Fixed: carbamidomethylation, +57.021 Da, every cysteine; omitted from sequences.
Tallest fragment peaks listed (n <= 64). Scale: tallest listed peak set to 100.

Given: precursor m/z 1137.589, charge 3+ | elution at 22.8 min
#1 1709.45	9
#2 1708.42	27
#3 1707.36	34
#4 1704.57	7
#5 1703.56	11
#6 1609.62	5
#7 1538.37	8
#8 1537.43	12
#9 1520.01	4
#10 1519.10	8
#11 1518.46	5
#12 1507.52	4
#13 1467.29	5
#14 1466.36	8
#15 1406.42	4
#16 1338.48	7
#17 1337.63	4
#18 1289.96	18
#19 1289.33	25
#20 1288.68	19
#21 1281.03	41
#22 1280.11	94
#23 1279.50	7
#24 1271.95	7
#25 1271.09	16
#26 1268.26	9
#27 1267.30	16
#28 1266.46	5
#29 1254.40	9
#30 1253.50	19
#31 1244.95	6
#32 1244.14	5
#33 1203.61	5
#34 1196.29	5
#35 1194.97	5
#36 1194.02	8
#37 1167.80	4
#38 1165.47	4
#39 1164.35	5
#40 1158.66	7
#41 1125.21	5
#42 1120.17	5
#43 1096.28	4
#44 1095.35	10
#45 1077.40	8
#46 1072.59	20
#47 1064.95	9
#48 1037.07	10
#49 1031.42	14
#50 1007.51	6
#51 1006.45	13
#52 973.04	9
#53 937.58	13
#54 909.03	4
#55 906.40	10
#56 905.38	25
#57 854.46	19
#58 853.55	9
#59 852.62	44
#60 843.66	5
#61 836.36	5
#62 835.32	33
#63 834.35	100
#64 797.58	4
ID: TVTPAQQAQAVTAAQAGIPEAELSATAPAQYTVR
Probability: 0.90
Runners-up: n/a
PTMs: none | Intensity explained: 66% | Bonds covered: 15 of 33 | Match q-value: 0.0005
Peaks accounted for:
#1 1709.45	9 <?>
#2 1708.42	27 <?>
#3 1707.36	34 <?>
#4 1704.57	7 <y16 iso1>
#5 1703.56	11 <y16>
#6 1609.62	5 <b33-18(2+)>
#7 1538.37	8 <b16 iso1>
#8 1537.43	12 <b16>
#9 1520.01	4 <?>
#10 1519.10	8 <b31(2+)>
#11 1518.46	5 <?>
#12 1507.52	4 <?>
#13 1467.29	5 <b15 iso1>
#14 1466.36	8 <b15>
#15 1406.42	4 <y13>
#16 1338.48	7 <b14>
#17 1337.63	4 <b28(2+)>
#18 1289.96	18 <?>
#19 1289.33	25 <b27(2+)>
#20 1288.68	19 <?>
#21 1281.03	41 <?>
#22 1280.11	94 <b27-18(2+)>
#23 1279.50	7 <?>
#24 1271.95	7 <?>
#25 1271.09	16 <?>
#26 1268.26	9 <b13 iso1>
#27 1267.30	16 <b13>
#28 1266.46	5 <?>
#29 1254.40	9 <?>
#30 1253.50	19 <b26(2+)>
#31 1244.95	6 <?>
#32 1244.14	5 <?>
#33 1203.61	5 <?>
#34 1196.29	5 <b12>
#35 1194.97	5 <?>
#36 1194.02	8 <b25-18(2+)>
#37 1167.80	4 <?>
#38 1165.47	4 <y11 iso1>
#39 1164.35	5 <y11>
#40 1158.66	7 <?>
#41 1125.21	5 <?>
#42 1120.17	5 <?>
#43 1096.28	4 <b11 iso1>
#44 1095.35	10 <b11>
#45 1077.40	8 <?>
#46 1072.59	20 <y21(2+)>
#47 1064.95	9 <?>
#48 1037.07	10 <y20(2+)>
#49 1031.42	14 <?>
#50 1007.51	6 <y9 iso1>
#51 1006.45	13 <y9>
#52 973.04	9 <y19(2+)>
#53 937.58	13 <y18(2+)>
#54 909.03	4 <y17(2+)>
#55 906.40	10 <y8 iso1>
#56 905.38	25 <y8>
#57 854.46	19 <b18(2+)>
#58 853.55	9 <?>
#59 852.62	44 <y16(2+)>
#60 843.66	5 <?>
#61 836.36	5 <?>
#62 835.32	33 <y7 iso1>
#63 834.35	100 <y7>
#64 797.58	4 <?>

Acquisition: Enzyme: trypsin. The instrument was LTQ Orbitrap. Fragment tolerance: 0.5 m/z.